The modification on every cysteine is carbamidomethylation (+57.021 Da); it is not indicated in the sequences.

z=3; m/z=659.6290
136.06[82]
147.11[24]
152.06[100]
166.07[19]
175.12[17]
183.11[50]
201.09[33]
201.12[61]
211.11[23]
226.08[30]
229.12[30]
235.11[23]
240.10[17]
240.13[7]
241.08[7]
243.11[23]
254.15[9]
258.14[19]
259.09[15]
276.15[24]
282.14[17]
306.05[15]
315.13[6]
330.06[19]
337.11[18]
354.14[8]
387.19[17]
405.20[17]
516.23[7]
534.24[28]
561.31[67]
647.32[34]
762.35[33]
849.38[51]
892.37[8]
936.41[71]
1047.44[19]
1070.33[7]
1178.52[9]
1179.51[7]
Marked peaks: [(147.11, "y1+ +K"), (276.15, "y2+ +E"), (405.20, "y3+ +E"), (534.24, "y4+ +E"), (647.32, "y5+ +L"), (762.35, "y6+ +D"), (849.38, "y7+ +S"), (936.41, "y8+ +S"), (1178.52, "y10+ +NQ"), (229.12, "b2+ +EV"), (258.14, "y2-H2O+"), (387.19, "y3-H2O+"), (516.23, "y4-H2O+"), (1047.44, "y9-NH3+"), (211.11, "b2-H2O+"), (282.14, "b3-H2O+"), (201.12, "a2+"), (201.09, "int AE"), (241.08, "int EE-H2O"), (243.11, "int NQ"), (259.09, "int EE"), (315.13, "int AEN")]
Best match: EVAENQQNQSSDLEEEK, probability 0.99
Modifications: none
Chemical formula: C78H125N23O37
Mass error: +2.3 ppm

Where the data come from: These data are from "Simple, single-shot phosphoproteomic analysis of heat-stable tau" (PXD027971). Species in the dataset: Macaca mulatta and Rattus norvegicus. Sample conditions: material: dorsolateral prefrontal cortex; time: 19.5 years of age; age group: aged, low tau phosphorylation; extract: heat-stable fraction, TiO2 phosphopeptide enrichment. The enzyme used for digestion was trypsin. These spectra were measured on Q Exactive.